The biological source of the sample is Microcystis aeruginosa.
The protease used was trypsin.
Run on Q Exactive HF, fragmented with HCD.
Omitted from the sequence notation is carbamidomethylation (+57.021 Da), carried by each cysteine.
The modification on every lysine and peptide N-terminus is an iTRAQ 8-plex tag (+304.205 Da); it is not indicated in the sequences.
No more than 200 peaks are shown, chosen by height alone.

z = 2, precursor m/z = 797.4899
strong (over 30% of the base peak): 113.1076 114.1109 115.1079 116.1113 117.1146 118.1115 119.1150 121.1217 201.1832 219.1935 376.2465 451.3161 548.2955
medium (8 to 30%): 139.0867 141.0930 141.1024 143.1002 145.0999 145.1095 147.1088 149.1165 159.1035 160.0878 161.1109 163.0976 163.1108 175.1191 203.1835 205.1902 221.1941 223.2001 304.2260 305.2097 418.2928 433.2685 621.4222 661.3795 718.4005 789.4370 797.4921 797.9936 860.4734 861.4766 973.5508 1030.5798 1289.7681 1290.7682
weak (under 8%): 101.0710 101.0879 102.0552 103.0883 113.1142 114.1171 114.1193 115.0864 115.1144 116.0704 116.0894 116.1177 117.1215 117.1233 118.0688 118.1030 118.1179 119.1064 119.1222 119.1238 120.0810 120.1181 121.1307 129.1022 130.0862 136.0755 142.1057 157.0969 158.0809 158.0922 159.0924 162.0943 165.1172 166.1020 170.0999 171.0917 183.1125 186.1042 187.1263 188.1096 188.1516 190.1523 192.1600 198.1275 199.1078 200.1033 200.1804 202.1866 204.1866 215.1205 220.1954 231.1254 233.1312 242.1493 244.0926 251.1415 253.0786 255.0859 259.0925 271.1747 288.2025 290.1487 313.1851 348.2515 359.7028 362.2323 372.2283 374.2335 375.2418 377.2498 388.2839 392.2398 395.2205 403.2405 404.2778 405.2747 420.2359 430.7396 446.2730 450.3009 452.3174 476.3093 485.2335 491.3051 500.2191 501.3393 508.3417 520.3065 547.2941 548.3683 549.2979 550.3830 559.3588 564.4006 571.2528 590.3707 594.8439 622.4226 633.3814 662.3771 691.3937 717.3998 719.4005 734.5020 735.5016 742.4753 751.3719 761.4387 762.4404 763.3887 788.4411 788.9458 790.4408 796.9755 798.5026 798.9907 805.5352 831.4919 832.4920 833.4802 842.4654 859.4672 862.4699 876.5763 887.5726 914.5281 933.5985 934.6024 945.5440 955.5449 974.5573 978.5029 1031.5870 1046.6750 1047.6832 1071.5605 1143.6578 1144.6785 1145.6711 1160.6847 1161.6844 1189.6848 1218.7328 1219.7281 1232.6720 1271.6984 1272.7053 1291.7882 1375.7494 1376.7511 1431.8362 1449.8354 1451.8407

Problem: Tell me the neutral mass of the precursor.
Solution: 1592.965 Da, i.e. (m/z − 1.00728) × 2.

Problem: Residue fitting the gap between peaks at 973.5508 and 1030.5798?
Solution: Observed difference: 57.0290. Matching residue: glycine (G). Residue mass: 57.0215.

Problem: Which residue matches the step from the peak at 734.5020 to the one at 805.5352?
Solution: Peak-to-peak difference 71.0332; matches alanine (A), residue mass 71.0371.

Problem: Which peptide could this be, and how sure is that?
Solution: AGDLGAAIGLK, 99%

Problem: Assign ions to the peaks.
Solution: y1 = 451.3161 | y2 = 564.4006 | y3 = 621.4222 | y4 = 734.5020 | y5 = 805.5352 | y6 = 876.5763 | y7 = 933.5985 | y8 = 1046.6750 | y10 = 1218.7328 | b1 = 376.2465 | b2 = 433.2685 | b3 = 548.2955 | b4 = 661.3795 | b5 = 718.4005 | b6 = 789.4370 | b7 = 860.4734 | b8 = 973.5508 | b9 = 1030.5798 | b10 = 1143.6578 | y9-17 = 1144.6785 | b7-18 = 842.4654 | b8-18 = 955.5449 | a1 = 348.2515 | a2 = 405.2747 | a3 = 520.3065 | a4 = 633.3814 | a6 = 761.4387 | precursor(2+) = 797.4921 | internal GAA = 200.1033 | internal LGA = 242.1493 | internal LGAA = 313.1851 | cleaved tag = 305.2097 | tag reporter = 113.1076 | tag reporter = 113.1142 | tag reporter = 114.1109 | tag reporter = 114.1171 | tag reporter = 114.1193 | tag reporter = 115.1079 | tag reporter = 115.1144 | tag reporter = 116.1113 | tag reporter = 116.1177 | tag reporter = 117.1146 | tag reporter = 117.1215 | tag reporter = 118.1030 | tag reporter = 118.1115 | tag reporter = 118.1179 | tag reporter = 119.1064 | tag reporter = 119.1150 | tag reporter = 119.1222 | tag reporter = 120.1181 | tag reporter = 121.1217 | b1 13C = 377.2498 | y1 13C = 452.3174 | b3 13C = 549.2979 | y3 13C = 622.4226 | b4 13C = 662.3771 | b5 13C = 719.4005 | y4 13C = 735.5016 | a6 13C = 762.4404 | b6 13C = 790.4408 | precursor(2+) 13C = 797.9936 | precursor(2+) 13C2 = 798.5026 | b7 13C = 861.4766 | y7 13C = 934.6024 | b8 13C = 974.5573 | b9 13C = 1031.5870 | y8 13C = 1047.6832 | y10 13C = 1219.7281